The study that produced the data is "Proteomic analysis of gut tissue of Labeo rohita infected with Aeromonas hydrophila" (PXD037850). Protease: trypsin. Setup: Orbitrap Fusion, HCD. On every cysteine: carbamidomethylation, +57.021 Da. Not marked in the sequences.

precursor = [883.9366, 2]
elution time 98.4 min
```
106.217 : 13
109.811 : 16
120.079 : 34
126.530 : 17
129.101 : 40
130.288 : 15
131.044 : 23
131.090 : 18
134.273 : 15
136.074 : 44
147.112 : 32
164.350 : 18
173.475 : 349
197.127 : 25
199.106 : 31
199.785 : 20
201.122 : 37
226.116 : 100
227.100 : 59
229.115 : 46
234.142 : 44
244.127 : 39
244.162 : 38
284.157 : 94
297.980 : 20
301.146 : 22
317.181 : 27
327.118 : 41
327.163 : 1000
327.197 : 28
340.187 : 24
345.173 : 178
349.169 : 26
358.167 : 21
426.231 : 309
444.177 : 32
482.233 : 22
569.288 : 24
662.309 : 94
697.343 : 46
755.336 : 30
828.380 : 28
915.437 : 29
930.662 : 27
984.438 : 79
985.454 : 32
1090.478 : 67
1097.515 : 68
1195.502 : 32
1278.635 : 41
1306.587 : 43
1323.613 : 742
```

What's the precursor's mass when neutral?
A neutral mass of 1765.859 Da follows from (m/z − 1.00728) × 2.

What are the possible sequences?
(+43.01)-SLTVPELTQQMFDSK (90%)

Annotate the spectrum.
120.079 → imm. F
129.101 → y1-H2O
131.044 → b1
147.112 → y1
197.127 → internal-VP
199.106 → internal-PE-CO
201.122 → internal-TV
226.116 → b2-H2O
227.100 → internal-PE
234.142 → y2
244.127 → b2
317.181 → a3
327.163 → b3-H2O
345.173 → b3
349.169 → y3
358.167 → internal-TQQ
426.231 → b4-H2O
569.288 → internal-PELTQ
662.309 → y11++
697.343 → internal-PELTQQ
755.336 → y6
984.438 → y8
1097.515 → y9
1306.587 → y11-NH3
1323.613 → y11

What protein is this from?
Tubulin beta chain (ROHU_036314, A0A498NCP9), residues 283 to 297.

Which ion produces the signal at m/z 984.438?
The ion observed at m/z 984.438 is y8. It represents the last 8 residues (TQQMFDSK), charge 1+.

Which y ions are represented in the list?
y1, y2, y3, y6, y8, y9 and y11.

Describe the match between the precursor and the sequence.
The error is +1.7 ppm, given a calculated m/z of 883.9351.